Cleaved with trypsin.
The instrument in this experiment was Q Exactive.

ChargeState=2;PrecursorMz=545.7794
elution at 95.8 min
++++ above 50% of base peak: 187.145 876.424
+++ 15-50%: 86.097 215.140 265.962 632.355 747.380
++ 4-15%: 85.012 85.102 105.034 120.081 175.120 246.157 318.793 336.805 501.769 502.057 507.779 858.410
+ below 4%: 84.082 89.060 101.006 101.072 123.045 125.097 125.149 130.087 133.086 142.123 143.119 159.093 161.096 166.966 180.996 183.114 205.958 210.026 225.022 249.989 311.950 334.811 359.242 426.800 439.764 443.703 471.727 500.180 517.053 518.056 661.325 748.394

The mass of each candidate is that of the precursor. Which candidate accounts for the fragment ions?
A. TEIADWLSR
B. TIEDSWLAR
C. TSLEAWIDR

B

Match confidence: firm
Ions assigned:
L/I immonium	86.097
W immonium	159.093
y1+	175.120
a2+	187.145
b2+	215.140
y2+	246.157
y3+	359.242
y5+	632.355
y6+	747.380
y7-H2O+	858.410
y7+	876.424